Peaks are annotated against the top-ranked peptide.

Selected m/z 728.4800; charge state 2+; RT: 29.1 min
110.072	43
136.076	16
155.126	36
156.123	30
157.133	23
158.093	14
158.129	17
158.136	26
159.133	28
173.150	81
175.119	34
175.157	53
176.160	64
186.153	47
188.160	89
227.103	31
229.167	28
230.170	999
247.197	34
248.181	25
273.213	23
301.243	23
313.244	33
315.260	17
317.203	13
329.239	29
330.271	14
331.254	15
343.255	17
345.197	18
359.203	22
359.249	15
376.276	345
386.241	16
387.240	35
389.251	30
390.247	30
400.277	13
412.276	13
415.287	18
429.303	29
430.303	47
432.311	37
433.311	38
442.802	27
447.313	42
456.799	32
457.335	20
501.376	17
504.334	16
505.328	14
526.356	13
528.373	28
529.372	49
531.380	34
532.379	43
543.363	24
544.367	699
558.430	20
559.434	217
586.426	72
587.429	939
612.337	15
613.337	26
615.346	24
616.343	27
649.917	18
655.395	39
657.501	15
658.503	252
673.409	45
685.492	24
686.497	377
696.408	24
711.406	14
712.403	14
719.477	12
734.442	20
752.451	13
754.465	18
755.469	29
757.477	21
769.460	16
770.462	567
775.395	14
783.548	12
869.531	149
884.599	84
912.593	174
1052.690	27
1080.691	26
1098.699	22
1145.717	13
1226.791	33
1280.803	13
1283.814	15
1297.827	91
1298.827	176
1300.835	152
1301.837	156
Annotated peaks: {"y1 +K[TMT6plex]": 376.276, "y2 +A": 447.313, "y3 +P": 544.367, "y4 +E": 673.409, "y5 +P": 770.462, "y6 +V": 869.531, "b1 +[TMT6plex]-K[TMT6plex]": 587.429, "b2 +V": 686.497, "b3 +P": 783.548, "b4 +E": 912.593, "b4^2": 456.799, "b5^2 +P": 505.328, "b6 +A": 1080.691, "y1-NH3": 359.249, "y2-H2O": 429.303, "y3-H2O": 526.356, "y4-H2O": 655.395, "y5-H2O": 752.451, "a1": 559.434, "a2": 658.503, "a4": 884.599, "a6": 1052.690, "precursor-H2O^2": 719.477, "internal PE": 227.103, "cleaved tag": 230.170}
Top candidate: [TMT6plex]-K[TMT6plex]VPEPAK[TMT6plex]
Conf.: very strong
Molecular formula: C59[13C]12H121N12[15N]3O16
Precursor error: +1.7 ppm
Intensity explained: 67%
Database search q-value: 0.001
Source protein: Titin (Ttn, A2ASS6)
Residues: 12790-12796
Taxon: Mus musculus
Observed mass: 1454.945 Da

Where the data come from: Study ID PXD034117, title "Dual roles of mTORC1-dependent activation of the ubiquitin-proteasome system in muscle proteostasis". Sample: Mus musculus. Recorded for this sample: material: skeletal muscle. Proteolysis was carried out with trypsin. Run on Q Exactive HF.